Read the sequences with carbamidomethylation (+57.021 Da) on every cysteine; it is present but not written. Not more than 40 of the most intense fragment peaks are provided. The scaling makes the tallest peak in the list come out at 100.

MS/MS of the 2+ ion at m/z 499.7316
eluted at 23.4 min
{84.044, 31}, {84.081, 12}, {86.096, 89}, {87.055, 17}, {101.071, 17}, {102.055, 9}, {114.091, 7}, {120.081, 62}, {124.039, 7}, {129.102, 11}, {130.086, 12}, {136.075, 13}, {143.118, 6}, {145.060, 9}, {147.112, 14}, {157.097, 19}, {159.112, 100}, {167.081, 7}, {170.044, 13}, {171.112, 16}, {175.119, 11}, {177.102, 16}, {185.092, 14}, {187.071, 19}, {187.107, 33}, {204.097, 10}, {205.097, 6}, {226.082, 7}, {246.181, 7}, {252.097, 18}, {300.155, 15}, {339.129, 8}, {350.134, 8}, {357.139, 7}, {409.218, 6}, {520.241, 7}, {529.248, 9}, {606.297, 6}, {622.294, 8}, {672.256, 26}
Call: LGEYGFQNA 0.55 or something else 0.45
Measured neutral mass: 997.449 Da
Fragment matches:
204.097: y_2
171.112: b_2
300.155: b_3
520.241: b_5
187.071: y_2-NH3
143.118: a_2
350.134: internal-GEY
84.044: imm(E-H2O)
86.096: imm(L/I)
87.055: imm(N)
101.071: imm(Q)
102.055: imm(E)
120.081: imm(F)
136.075: imm(Y)

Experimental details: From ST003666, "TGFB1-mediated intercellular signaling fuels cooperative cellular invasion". The specimen is from Homo sapiens. Recorded for this sample: material: conditioned medium; strain: follower subpopulation. The proteins were cleaved with trypsin. Spectra were recorded on Thermo Orbitrap Fusion Lumos Tribrid using HCD fragmentation.